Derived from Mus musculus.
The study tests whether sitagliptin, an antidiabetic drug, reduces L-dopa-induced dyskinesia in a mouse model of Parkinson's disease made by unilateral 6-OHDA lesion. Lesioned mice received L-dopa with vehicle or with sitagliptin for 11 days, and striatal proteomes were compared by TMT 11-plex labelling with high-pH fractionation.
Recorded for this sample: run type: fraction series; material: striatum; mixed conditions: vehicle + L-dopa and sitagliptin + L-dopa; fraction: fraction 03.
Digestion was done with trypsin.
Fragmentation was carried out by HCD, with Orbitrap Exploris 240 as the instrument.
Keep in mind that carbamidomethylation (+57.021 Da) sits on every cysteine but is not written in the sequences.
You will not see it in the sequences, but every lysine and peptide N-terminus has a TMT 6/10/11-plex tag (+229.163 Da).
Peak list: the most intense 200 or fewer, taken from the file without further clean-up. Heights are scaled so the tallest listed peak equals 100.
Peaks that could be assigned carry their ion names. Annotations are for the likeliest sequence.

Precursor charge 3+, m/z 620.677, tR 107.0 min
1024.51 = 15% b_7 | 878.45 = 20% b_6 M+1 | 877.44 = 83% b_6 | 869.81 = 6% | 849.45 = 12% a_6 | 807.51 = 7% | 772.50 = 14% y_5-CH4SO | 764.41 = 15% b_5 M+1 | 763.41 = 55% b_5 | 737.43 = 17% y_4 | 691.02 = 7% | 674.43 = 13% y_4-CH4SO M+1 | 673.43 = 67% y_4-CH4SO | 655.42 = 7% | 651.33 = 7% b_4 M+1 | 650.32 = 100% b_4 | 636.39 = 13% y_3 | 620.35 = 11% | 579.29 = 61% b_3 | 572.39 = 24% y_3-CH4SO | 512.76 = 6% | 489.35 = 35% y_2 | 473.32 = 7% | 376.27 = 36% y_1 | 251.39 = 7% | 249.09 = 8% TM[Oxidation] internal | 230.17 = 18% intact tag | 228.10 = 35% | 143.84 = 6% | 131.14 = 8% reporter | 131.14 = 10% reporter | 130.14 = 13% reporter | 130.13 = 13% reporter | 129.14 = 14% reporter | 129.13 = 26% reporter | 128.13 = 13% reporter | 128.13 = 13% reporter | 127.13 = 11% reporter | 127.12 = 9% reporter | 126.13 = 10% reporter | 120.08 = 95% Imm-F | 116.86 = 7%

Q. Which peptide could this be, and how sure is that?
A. SFDALNFVTM[Oxidation]LK (confidence 0.99)

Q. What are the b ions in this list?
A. b3, b4, b5, b6 and b7.

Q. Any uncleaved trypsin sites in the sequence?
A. Missed sites: 0.